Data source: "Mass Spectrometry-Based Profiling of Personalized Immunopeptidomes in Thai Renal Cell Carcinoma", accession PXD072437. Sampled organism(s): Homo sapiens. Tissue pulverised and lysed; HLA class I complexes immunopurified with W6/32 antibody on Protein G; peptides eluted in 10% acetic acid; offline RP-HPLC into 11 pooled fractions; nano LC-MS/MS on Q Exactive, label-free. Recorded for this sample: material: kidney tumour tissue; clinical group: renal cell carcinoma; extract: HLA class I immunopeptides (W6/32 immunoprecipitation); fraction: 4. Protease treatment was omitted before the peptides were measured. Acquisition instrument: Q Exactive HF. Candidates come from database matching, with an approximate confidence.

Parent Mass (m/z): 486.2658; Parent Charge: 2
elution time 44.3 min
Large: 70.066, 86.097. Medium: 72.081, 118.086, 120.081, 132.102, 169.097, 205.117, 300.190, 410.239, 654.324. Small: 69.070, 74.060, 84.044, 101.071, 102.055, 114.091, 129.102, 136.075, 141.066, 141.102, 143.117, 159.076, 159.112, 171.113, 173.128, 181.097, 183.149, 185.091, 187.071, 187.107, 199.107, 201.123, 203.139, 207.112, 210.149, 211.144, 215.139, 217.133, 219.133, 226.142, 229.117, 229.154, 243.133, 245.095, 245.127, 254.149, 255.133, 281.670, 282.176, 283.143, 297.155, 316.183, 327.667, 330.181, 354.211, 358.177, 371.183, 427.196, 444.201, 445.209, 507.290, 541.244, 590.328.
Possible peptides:
1. LPAQPM[+15.9949]ISV, 0.99
Formula: C43H74N10O13S | Calculated monoisotopic mass: 970.5158 Da | Error: +1.3 ppm | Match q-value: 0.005 | Taxon: Homo sapiens | Observed mass: 970.517 Da
Annotated peaks: 70.066: imm. P | 72.081: imm. V | 84.044: imm. Q-NH3 | 86.097: imm. L/I | 101.071: imm. Q | 118.086: y1 | 141.102: internal PA-CO | 169.097: internal PA | 173.128: internal IS-CO | 183.149: a2 | 187.107: y2-H2O | 201.123: internal IS | 205.117: y2 | 211.144: b2 | 245.095: internal PM[+15.9949] | 282.176: b3 | 297.155: internal PAQ | 300.190: y3-H2O | 358.177: internal PM[+15.9949]I | 410.239: b4 | 445.209: internal PM[+15.9949]IS | 507.290: b5 | 541.244: internal PAQPM[+15.9949] | 590.328: b6-CH4SO | 654.324: b6